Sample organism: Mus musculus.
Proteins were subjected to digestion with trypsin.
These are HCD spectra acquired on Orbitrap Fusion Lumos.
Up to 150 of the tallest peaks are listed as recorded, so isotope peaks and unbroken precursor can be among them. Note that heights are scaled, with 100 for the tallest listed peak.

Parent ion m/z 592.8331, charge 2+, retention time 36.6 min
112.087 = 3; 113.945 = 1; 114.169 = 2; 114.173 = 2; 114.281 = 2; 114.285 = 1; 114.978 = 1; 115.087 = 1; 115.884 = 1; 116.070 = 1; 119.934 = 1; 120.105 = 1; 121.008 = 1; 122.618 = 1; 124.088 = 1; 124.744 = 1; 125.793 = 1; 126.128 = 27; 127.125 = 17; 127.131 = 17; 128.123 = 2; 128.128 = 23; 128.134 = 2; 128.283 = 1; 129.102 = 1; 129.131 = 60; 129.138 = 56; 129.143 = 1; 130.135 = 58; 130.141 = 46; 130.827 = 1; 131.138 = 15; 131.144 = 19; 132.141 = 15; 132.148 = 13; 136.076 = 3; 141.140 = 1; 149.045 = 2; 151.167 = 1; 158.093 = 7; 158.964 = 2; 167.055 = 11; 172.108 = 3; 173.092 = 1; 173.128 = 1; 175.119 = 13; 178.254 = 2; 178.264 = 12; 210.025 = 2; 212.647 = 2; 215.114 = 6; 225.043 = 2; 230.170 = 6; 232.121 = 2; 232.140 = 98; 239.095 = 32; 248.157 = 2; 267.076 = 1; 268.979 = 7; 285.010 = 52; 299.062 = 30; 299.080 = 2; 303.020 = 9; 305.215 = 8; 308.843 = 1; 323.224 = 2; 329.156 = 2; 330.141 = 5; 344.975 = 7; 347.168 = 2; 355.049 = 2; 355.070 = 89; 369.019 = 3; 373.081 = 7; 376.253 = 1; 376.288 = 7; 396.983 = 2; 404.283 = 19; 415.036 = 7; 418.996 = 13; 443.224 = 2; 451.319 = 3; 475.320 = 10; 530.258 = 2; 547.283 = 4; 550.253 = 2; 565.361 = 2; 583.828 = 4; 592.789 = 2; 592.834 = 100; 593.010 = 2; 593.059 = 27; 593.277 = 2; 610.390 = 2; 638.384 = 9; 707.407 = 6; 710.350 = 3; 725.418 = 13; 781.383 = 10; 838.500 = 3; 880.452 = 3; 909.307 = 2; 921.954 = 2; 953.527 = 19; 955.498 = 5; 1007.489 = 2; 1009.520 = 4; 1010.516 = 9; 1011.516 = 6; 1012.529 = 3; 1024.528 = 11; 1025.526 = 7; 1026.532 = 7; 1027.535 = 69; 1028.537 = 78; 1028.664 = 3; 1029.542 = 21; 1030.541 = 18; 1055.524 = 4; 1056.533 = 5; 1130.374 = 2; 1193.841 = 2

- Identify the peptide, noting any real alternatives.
  [TMTpro]-VAYSLDGR
How sure: almost certain
Lower-ranked matches: none close

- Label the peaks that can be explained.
  imm(R-NH3) (112.087), reporter (126.128), reporter (127.125), reporter (127.131), reporter (128.123), reporter (128.128), reporter (128.134), reporter (129.131), reporter (129.138), reporter (129.143), reporter (130.135), reporter (130.141), reporter (131.138), reporter (131.144), reporter (132.141), reporter (132.148), imm(Y) (136.076), y1-NH3 (158.093), y1 (175.119), y2-NH3 (215.114), y2 (232.140), cleaved tag (305.215), y3-H2O (329.156), y3-NH3 (330.141), y3 (347.168), a1 (376.288), b1 (404.283), y4-NH3 (443.224), b2 (475.320), y5-NH3 (530.258), y5 (547.283), prec-H2O^2 (583.828), prec^2 (592.834), a3 (610.390), b3 (638.384), b4-H2O (707.407), y6 (710.350), b4 (725.418), y7 (781.383), b5 (838.500), b6 (953.527)